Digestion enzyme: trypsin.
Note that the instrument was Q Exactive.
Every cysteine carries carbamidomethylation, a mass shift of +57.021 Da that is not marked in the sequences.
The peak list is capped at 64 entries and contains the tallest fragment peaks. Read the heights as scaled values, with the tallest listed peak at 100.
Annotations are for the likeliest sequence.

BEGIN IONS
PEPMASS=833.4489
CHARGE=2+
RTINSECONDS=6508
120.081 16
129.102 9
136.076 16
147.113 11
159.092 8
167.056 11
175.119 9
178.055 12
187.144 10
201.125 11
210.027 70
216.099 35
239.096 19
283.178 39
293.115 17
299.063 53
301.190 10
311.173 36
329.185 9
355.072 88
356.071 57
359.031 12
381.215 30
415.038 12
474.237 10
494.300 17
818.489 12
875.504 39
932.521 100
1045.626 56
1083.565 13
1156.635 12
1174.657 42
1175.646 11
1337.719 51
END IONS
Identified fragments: 147.113 (y1 +K) | 381.215 (y3 +SF) | 494.300 (y4 +L) | 818.489 (y7 +PQV) | 875.504 (y8 +G) | 932.521 (y9 +G) | 1045.626 (y10 +L) | 1174.657 (y11 +E) | 1337.719 (y12 +Y) | 216.099 (b3 +GGT) | 329.185 (b4 +I) | 129.102 (y1-H2O) | 1156.635 (y11-H2O) | 311.173 (b4-H2O) | 474.237 (b5-H2O) | 301.190 (a4) | 201.125 (int(LS)) | 293.115 (int(YE)) | 120.081 (F immonium) | 136.076 (Y immonium)
Peptide candidates:
1) GGTIYELGGPQVLSFK [0.99]
Modifications: none
Theoretical neutral mass: 1664.8774 Da
Bond coverage: 10 of 15
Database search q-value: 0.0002
Precursor neutral mass: 1664.883 Da
Order not fixed by the main ion series: G1-T3, P10-V12, S14-F15